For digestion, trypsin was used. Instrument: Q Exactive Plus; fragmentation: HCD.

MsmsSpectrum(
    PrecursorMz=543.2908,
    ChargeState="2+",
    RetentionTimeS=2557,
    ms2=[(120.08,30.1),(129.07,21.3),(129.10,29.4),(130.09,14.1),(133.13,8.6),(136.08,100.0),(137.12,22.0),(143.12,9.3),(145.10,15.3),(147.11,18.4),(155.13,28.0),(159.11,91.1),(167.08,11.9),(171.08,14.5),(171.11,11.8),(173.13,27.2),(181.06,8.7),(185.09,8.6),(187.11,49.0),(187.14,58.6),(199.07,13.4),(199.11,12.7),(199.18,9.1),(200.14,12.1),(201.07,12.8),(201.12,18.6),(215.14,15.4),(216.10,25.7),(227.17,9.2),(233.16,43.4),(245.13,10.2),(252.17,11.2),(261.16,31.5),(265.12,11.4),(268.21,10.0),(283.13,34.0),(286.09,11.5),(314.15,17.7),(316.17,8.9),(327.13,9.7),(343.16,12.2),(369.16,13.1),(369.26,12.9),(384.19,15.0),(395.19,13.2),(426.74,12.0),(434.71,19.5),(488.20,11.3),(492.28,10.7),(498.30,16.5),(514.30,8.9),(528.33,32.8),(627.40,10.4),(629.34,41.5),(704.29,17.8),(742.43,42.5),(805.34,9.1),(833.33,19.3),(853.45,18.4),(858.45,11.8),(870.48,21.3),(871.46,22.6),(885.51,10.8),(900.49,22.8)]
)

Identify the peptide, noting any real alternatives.
TNQLMETLK[+8.0142]
Confidence: near certain, 99%

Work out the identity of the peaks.
742.43: y6
629.34: y5
155.13: y1
216.10: b2
137.12: y1-H2O
870.48: y7
853.45: y7-NH3
498.30: y4
199.07: b2-NH3
369.26: y3
426.74: y7-H2O^2
268.21: y2
327.13: b3-NH3
316.17: a3

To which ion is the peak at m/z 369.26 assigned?
m/z 369.26 is assigned as y3, that is, the last 3 residues (TLK), charge 1+.